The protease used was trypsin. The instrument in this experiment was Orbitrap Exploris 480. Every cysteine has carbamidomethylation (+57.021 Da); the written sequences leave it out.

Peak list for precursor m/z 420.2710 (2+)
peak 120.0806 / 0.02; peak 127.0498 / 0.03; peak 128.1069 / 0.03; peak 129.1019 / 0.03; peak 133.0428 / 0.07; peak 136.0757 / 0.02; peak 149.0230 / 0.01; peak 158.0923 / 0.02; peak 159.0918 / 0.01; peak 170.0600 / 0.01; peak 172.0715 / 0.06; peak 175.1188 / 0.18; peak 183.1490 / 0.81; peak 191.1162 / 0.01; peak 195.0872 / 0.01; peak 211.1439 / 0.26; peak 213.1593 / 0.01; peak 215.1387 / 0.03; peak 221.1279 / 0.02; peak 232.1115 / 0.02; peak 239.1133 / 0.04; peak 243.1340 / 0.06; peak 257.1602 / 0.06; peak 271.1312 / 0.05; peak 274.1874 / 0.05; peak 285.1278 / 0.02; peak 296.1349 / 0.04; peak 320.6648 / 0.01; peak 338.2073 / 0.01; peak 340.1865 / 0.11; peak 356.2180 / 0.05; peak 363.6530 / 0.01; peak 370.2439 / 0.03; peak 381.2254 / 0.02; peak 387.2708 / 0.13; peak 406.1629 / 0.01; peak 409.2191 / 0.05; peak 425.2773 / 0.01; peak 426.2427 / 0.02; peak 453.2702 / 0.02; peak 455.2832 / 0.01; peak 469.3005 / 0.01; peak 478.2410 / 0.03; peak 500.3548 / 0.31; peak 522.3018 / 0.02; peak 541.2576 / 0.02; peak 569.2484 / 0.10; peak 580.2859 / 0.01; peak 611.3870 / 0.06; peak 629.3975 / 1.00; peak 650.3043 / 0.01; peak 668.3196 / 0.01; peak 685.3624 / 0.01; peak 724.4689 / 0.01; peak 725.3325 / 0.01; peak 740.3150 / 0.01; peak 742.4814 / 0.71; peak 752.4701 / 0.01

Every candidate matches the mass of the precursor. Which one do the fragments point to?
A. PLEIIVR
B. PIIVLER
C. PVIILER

PLEIIVR (A). b and y ion matches: 9 for A, 4 for B and 2 for C.

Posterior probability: 99%
Matched peaks:
y1: 175.1188
y2: 274.1874
y3: 387.2708
y4: 500.3548
y5: 629.3975
y6: 742.4814
b2: 211.1439
b3: 340.1865
b4: 453.2702
y1-NH3: 158.0923
y2-NH3: 257.1602
y3-NH3: 370.2439
y5-H2O: 611.3870
y6-H2O: 724.4689
a2: 183.1490
a4: 425.2773
int. IV: 213.1593
int. LE-CO: 215.1387
int. LE: 243.1340
int. LEI-H2O: 338.2073
int. LEI: 356.2180
int. EIIV: 455.2832
int. LEII: 469.3005